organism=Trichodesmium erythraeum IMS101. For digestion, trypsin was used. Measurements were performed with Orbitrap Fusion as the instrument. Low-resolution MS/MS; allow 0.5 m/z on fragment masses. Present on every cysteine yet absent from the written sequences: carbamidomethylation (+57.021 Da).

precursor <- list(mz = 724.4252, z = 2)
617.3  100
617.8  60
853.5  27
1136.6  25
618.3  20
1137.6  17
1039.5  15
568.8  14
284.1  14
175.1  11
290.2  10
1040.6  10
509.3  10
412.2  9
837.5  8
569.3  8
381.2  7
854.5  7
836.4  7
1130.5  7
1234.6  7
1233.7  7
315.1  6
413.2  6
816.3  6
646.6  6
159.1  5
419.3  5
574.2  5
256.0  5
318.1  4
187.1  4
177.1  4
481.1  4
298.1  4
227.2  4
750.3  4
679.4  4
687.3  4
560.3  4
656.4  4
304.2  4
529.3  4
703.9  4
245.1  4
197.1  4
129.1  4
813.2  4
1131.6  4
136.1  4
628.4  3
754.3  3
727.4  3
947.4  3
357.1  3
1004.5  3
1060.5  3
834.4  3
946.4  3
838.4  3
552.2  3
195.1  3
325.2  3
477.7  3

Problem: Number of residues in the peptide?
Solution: 12 amino acid residues.

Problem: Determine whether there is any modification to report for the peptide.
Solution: Negative.

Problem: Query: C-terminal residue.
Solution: It is arginine (R).

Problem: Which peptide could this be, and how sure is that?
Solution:
* LTPPWQPVQIIR, probability 99%

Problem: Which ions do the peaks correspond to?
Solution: 159.1 (Imm-W); 175.1 (y1); 187.1 (a2); 197.1 (b2-H2O); 284.1 (a3); 381.2 (a4); 529.3 (y4); 568.8 (y9^2); 617.3 (y10^2); 628.4 (y5); 836.4 (y7-NH3); 853.5 (y7); 854.5 (y7 13C); 1039.5 (y8); 1040.6 (y8 13C); 1136.6 (y9); 1137.6 (y9 13C); 1233.7 (y10)